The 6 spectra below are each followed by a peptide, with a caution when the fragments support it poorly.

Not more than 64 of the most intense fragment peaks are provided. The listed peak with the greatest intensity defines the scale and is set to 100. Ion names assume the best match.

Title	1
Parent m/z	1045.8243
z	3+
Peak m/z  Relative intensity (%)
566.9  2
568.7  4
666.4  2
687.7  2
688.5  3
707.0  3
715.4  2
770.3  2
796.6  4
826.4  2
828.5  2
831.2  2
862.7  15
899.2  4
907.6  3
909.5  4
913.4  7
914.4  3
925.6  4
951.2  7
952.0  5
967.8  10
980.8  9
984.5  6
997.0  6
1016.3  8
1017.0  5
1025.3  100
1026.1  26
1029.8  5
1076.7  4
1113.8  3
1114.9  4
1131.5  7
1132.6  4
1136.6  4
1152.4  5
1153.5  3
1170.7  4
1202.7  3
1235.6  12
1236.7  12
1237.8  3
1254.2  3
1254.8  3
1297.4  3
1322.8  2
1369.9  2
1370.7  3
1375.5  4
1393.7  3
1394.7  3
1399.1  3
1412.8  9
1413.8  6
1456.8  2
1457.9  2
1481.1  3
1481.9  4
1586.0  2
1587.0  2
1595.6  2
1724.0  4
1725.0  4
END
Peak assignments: none made
Best hit: unidentified

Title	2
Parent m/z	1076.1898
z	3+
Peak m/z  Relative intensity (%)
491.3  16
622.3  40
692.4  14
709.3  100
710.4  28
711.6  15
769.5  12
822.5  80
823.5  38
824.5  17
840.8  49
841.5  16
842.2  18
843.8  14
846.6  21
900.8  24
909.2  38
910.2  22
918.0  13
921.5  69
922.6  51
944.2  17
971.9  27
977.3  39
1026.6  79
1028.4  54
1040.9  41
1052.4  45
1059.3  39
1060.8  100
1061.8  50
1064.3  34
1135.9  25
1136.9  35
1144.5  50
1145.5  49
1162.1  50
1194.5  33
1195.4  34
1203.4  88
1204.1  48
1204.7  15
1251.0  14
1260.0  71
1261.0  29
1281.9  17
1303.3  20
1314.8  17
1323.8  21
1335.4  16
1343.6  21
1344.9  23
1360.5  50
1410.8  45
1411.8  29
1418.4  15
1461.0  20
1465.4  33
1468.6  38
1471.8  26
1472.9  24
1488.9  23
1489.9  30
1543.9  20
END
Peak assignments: y4 = 491.3; y5 = 622.3; y6 = 709.3; y7 = 822.5; y8 = 921.5; y12 = 1323.8; y13 = 1410.8; b14 2+ = 909.2; b17 2+ = 1060.8; b20 2+ = 1203.4; b21 2+ = 1260.0; b22 2+ = 1303.3; b10-NH3 = 1343.6; b11-NH3 = 1471.8; a5 = 692.4; y6 isotope = 710.4; y7 isotope = 823.5; y8 isotope = 922.6; y13 isotope = 1411.8; b11-NH3 isotope = 1472.9
Best hit: (cam)-QLYEEEIRELQSQISDTSVVLSMDNSR (10%); or QLYE(cam)EEIRELQSQISDTSVVLSMDNSR (10%); or QLYEE(cam)EIRELQSQISDTSVVLSMDNSR (10%); or QLYEEE(cam)IRELQSQISDTSVVLSMDNSR (10%)
Localization is not certain.

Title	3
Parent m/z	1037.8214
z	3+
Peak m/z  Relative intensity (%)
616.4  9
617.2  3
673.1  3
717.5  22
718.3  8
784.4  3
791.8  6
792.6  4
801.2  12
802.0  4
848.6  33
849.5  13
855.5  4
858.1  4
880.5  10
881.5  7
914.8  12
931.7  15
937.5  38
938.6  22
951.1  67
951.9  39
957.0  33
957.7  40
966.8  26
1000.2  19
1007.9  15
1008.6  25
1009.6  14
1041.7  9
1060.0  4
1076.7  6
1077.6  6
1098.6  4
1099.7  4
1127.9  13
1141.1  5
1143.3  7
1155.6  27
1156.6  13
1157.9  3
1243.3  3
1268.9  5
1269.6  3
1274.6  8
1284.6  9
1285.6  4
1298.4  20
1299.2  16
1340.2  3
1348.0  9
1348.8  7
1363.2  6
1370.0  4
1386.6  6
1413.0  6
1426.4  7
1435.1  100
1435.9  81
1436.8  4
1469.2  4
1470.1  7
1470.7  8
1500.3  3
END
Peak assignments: y5 = 616.4; y6 = 717.5; y7 = 880.5; y8 = 937.5; y9 = 1008.6; y10 = 1155.6; y11 = 1268.9; y17 2+ = 914.8; y18 2+ = 1007.9; y20 2+ = 1099.7; y21 2+ = 1143.3; y26 2+ = 1435.1; b10 = 1098.6; b11 = 1284.6; b25 2+ = 1363.2; b27 2+ = 1469.2; y5 isotope = 617.2; y6 isotope = 718.3; y7 isotope = 881.5; y8 isotope = 938.6; y9 isotope = 1009.6; y10 isotope = 1156.6; b11 isotope = 1285.6
Best hit: (carb)-AEPPQC(cam)TSLAWSADGQTLFAGYTDNLVR (85%)
Chemical formula: C135H203N37O46S | Error: +0.6 ppm | Explained intensity: 39% | Order not shown by the fragments: A1-E2, P3-T7, L9-A10, S12-T17, D24-N25, L26-V27

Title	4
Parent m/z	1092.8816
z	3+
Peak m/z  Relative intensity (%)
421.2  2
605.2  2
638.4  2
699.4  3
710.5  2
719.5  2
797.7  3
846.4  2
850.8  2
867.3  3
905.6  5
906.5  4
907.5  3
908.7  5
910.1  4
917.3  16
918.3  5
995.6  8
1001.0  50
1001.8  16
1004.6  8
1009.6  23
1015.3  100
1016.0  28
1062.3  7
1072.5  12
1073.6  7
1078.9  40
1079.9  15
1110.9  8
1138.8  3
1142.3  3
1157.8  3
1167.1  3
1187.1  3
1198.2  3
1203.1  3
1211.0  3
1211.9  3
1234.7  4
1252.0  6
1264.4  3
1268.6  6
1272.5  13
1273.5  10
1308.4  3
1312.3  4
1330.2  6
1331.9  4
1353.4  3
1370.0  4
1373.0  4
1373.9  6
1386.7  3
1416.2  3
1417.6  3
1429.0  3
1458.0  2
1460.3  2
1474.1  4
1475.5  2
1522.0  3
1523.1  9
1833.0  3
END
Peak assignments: y3 = 421.2; y5 = 605.2; y6 = 719.5; y7 = 905.6; y8 = 1004.6; y18 2+ = 1110.9; y19 2+ = 1167.1; y21 2+ = 1272.5; y23 2+ = 1373.0; y24 2+ = 1416.2; y26 2+ = 1522.0; y26 3+ = 1015.3; b25 2+ = 1429.0; b13-NH3 = 1386.7
Best hit: FSPNSSNPIIVSC(cam)GWDKLVK(carb)VWNLANC(cam)K (20%); or FSPNSSNPIIVSC(cam)GWDK(carb)LVKVWNLANC(cam)K (15%)
Localization is not certain.

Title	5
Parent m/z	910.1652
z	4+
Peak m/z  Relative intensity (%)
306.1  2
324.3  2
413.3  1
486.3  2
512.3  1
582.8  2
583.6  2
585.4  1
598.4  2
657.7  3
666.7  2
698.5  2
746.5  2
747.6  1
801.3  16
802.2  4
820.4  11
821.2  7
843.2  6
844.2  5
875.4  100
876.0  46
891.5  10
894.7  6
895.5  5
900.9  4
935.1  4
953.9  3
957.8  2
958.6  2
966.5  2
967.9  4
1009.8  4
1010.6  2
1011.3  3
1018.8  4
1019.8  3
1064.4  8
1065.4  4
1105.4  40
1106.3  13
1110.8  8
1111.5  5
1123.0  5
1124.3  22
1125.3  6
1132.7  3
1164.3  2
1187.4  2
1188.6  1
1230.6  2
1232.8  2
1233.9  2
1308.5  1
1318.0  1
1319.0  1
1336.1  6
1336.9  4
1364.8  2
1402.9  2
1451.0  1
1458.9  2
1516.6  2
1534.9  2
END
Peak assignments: none made
Best hit: no peptide assigned

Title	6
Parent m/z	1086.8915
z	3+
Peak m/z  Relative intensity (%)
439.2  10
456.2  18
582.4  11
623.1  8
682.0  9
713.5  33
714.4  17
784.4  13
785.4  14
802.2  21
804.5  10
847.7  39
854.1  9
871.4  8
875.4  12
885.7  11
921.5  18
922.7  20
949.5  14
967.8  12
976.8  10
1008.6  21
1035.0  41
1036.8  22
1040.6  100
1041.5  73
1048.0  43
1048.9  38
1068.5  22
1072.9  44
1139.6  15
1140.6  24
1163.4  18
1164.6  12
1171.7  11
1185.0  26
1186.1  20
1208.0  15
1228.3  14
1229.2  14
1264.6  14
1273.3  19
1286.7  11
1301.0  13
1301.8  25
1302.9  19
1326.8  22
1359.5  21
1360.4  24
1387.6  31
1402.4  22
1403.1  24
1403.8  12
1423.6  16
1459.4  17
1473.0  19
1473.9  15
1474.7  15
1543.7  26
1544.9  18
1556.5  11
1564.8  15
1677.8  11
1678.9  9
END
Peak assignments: y4 = 456.2; y9 = 1040.6; y10 = 1139.6; y12 = 1473.0; y13 = 1543.7; y15 2+ = 885.7; y19 2+ = 1048.0; y21 2+ = 1185.0; y22 2+ = 1228.3; y23 2+ = 1301.8; y24 2+ = 1359.5; y25 2+ = 1423.6; y25 3+ = 949.5; y28 3+ = 1035.0; b7 = 804.5; b15 2+ = 802.2; b18 2+ = 967.8; b25 2+ = 1402.4; y4-NH3 = 439.2; y9 isotope = 1041.5; y12 isotope = 1473.9
Best hit: (carb)-ISGIKDFSWSPGGNIIAFWVPEDKDIPAR (70%)

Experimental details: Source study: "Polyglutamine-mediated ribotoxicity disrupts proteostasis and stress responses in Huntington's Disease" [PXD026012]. Organisms in this study: Homo sapiens and Mus musculus. The peptides result from digestion with trypsin. MS2 resolution: low (0.5 m/z tolerance).